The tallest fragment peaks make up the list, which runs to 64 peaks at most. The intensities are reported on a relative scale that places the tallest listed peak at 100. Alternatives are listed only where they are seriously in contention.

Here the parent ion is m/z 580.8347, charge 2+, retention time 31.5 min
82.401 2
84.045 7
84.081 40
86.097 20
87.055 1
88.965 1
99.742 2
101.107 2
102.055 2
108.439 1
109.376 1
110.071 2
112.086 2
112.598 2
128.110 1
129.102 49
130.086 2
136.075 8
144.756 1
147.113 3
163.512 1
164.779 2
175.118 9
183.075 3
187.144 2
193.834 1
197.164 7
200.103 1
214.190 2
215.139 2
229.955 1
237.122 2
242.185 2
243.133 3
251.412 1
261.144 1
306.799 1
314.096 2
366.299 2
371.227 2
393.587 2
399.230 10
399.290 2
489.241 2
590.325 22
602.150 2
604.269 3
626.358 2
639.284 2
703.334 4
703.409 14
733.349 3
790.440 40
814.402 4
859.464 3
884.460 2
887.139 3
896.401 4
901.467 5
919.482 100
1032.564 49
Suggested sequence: KIESIGIGSTR
How sure: 0.99
Could also be: nothing close
Monoisotopic mass: 1159.6561 Da | Precursor error: -1.1 ppm | Share of listed intensity explained: 68% | Bond coverage: 6 of 10 | Protein match: B41 domain-containing protein (A0A3Q0KHF0) | Species: Schistosoma mansoni | Observed mass: 1159.655 Da | Order taken from the database: G6-T10
What each peak is: imm(E-H2O) = 84.045, imm(K-NH3) = 84.081, imm(L/I) = 86.097, a1 = 101.107, imm(E) = 102.055, imm(R-NH3) = 112.086, y1 = 175.118, a2 = 214.190, internal IE-CO = 215.139, b2 = 242.185, internal IE = 243.133, b3 = 371.227, y6 = 590.325, y7 = 703.409, y8 = 790.440, y9-H2O = 901.467, y9 = 919.482, y10 = 1032.564

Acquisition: The sample was obtained from Schistosoma mansoni. Protease used: trypsin. Instrument used: Q Exactive HF.